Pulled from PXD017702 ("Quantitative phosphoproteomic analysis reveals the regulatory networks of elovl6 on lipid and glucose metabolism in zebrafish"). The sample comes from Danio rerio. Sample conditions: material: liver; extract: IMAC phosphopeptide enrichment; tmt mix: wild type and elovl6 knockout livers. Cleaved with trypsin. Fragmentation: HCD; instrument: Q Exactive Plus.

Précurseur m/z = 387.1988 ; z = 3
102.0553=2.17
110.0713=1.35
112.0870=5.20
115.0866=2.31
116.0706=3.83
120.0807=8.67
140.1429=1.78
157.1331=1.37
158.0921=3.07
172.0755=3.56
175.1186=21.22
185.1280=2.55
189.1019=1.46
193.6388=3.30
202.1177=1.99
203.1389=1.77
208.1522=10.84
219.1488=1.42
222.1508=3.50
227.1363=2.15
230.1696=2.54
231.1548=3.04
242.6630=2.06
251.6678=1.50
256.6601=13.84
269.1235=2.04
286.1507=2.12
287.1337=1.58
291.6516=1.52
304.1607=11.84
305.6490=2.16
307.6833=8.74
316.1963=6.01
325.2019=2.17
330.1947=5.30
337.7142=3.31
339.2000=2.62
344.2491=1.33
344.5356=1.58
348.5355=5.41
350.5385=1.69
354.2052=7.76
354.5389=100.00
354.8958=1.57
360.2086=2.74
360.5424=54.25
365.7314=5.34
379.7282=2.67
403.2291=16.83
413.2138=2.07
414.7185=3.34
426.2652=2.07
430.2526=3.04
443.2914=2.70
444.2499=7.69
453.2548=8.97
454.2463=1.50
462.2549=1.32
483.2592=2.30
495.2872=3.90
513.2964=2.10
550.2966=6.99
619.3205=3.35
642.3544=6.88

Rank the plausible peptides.
1. (+229.16)-RGS(+79.97)FVER, probability 99%

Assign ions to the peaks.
{"102.06": "immonium E", "112.09": "immonium R-NH3", "120.08": "immonium F", "158.09": "y1-NH3", "175.12": "y1", "193.64": "b1(2+)", "202.12": "y3(2+)", "222.15": "b2(2+)", "230.17": "intact tag", "256.66": "b3-H3PO4(2+)", "286.15": "y2-H2O", "287.13": "y2-NH3", "304.16": "y2", "305.65": "b3(2+)", "330.19": "b4-H3PO4(2+)", "354.54": "prec-H3PO4(3+)", "379.73": "b5-H3PO4(2+)", "403.23": "y3", "426.27": "b2-NH3", "443.29": "b2", "444.25": "b6-H3PO4(2+)", "550.30": "y4", "619.32": "y5-H3PO4"}

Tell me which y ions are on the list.
y1, y2, y3 and y4.

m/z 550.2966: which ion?
mz=550.2966; ion=y4; description=the last 4 residues (FVER), charge 1+

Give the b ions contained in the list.
b1, b2 and b3.

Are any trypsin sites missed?
1 found, after R1.